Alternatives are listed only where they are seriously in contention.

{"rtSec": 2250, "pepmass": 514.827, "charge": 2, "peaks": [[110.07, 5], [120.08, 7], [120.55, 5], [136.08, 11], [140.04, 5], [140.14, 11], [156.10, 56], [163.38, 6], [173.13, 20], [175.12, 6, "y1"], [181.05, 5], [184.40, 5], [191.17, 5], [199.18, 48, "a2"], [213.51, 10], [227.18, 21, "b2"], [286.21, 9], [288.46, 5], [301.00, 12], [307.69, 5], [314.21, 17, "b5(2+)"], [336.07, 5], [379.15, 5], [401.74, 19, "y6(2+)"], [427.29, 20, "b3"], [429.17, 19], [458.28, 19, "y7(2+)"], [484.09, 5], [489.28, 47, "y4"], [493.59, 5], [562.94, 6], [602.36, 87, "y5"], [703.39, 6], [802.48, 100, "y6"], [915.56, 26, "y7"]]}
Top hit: ILK(+72.02)LSQVR [fairly confident, 90%]
Molecular formula: C46H85N13O13
Intensity explained: 64%
Protein match: Uncharacterized protein LOC113214703 (LOC113214703, A0A6J1TGI8)
Position in protein: 99-106
Residues whose order the peaks leave open: Q6-V7

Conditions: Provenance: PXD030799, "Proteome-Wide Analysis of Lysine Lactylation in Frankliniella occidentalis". The sample under study is from Frankliniella sp. BIOUG14947-G11. Sample conditions: material: whole insect; extract: anti-lactyllysine immunoaffinity enrichment. The digesting enzyme was trypsin. Acquisition: HCD on Q Exactive HF.